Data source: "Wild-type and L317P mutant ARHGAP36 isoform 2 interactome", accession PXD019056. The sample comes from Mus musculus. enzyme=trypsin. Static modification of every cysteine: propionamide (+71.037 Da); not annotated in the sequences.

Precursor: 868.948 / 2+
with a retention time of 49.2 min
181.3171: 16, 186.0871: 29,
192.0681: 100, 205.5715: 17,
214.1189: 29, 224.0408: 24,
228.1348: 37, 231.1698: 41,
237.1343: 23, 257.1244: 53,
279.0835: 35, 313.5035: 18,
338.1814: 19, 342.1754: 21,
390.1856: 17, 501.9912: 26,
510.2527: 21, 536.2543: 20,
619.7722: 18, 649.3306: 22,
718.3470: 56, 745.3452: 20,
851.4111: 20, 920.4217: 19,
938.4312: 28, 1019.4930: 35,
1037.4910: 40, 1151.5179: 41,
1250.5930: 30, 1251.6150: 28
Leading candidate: HVQNGLDSSVNVQGAVL
Probability: 0.99
Molecular formula: C73H121N23O26 | Theoretical neutral mass: 1735.8853 Da | Source protein: Pre-mRNA-splicing regulator WTAP (Wtap, Q9ER69) | Protein positions: 380-396 | Protein's organism: Mus musculus | Neutral mass: 1735.881 Da | Order not fixed by the main ion series: H1-V2, Q3-G5, D7-S8, N11-V12, Q13-G14, V16-L17
Peak labels:
231.17  y2
237.13  b2
536.25  b5
649.33  b6
851.41  b8
938.43  b9
1037.49  b10
1250.59  b12
718.35  b14++
920.42  b9-H2O
1019.49  b10-H2O
510.25  b10-H2O++
745.35  b15-NH3++
186.09  QG internal
214.12  VN internal
228.13  VQ internal
257.12  QGA internal
342.18  VQN internal